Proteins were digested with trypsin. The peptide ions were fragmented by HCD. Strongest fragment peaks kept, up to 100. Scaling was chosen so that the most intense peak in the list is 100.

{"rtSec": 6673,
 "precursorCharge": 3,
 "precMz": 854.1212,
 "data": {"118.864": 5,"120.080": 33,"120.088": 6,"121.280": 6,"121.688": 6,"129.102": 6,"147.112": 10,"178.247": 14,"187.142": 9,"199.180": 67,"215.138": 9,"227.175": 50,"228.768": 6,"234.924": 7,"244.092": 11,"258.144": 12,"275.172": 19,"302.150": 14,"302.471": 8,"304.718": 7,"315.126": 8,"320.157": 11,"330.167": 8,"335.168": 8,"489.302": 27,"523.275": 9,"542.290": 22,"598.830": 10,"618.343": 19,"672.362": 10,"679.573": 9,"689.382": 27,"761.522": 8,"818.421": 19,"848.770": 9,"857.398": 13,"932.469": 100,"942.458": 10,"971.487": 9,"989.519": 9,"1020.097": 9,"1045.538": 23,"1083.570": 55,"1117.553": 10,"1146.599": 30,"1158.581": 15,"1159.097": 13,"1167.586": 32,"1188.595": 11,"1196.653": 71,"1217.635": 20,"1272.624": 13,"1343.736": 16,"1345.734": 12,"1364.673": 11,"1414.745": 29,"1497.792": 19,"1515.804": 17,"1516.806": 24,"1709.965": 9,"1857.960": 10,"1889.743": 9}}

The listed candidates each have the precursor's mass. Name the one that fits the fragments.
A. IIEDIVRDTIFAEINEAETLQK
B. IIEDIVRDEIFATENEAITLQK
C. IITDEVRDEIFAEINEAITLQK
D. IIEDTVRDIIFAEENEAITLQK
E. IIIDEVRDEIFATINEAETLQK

The answer is E. Compare the matched b and y ions: 12 for A, 17 for B, 5 for C, 8 for D and 21 for E.

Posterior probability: 0.99
Identified fragments: 120.080 Imm-F, 129.102 y1-H2O, 147.112 y1, 187.142 int TI-CO, 199.180 a2, 215.138 int TI, 227.175 b2, 244.092 int NE, 258.144 y2-NH3, 275.172 y2, 302.150 int FAT-H2O, 320.157 int FAT, 489.302 y4, 523.275 y9(2+), 542.290 b9(2+), 598.830 b10(2+), 618.343 y5, 672.362 b11(2+), 689.382 y6, 818.421 y7, 932.469 y8, 1045.538 y9, 1083.570 b9, 1146.599 y10, 1158.581 y20-H2O(2+), 1167.586 y20(2+), 1196.653 b10, 1217.635 y11, 1343.736 b11, 1414.745 b12, 1497.792 b13-H2O, 1515.804 b13, 1516.806 b13 isotope